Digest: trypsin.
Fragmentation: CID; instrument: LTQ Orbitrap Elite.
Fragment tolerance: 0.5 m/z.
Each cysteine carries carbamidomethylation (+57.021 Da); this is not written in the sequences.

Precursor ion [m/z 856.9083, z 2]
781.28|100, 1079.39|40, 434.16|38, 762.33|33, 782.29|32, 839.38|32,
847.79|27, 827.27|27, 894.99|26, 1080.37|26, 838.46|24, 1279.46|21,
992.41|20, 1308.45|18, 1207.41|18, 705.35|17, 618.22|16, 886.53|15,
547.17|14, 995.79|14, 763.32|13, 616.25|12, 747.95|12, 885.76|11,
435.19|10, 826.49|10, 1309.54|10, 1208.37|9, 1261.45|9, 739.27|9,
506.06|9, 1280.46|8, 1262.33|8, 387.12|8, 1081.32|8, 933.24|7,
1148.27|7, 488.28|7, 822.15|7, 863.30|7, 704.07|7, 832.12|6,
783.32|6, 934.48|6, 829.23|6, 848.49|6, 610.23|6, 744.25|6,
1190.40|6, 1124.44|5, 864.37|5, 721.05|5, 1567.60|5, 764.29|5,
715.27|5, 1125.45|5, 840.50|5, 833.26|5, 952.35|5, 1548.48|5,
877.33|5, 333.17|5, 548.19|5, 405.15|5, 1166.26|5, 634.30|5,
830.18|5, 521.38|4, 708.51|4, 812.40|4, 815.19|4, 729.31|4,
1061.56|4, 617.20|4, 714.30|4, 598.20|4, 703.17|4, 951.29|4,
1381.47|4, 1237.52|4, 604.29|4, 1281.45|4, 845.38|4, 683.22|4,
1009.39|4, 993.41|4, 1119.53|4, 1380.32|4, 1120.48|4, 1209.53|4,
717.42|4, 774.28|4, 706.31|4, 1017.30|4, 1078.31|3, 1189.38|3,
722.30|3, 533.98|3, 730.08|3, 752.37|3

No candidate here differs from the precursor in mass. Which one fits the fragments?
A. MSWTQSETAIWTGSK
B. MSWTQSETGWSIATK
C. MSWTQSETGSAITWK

Answer: C, MSWTQSETGSAITWK. b and y ion matches: 13 for A, 15 for B and 21 for C.

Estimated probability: 99%
Labelled peaks:
1079.39 y10
434.16 y3
762.33 y7
847.79 precursor-H2O²⁺
1080.37 y10 13C
1279.46 b12
992.41 y9
1308.45 y12
1207.41 y11
705.35 y6
618.22 y5
547.17 y4
763.32 y7 13C
616.25 b5-H2O
747.95 y13²⁺
435.19 y3 13C
1309.54 y12 13C
1208.37 y11 13C
1261.45 b12-H2O
506.06 b4
1280.46 b12 13C
1262.33 b12-H2O 13C
387.12 b3-H2O
933.24 b8-H2O
1148.27 b11-H2O
863.30 y8
704.07 b6-NH3
832.12 b7-H2O
744.25 y7-H2O
1548.48 b14-H2O
333.17 y2
548.19 y4 13C
405.15 b3
634.30 b5
703.17 b6-H2O
951.29 b8
845.38 y8-H2O
993.41 y9 13C
706.31 y6 13C
1078.31 b10-NH3
1189.38 y11-H2O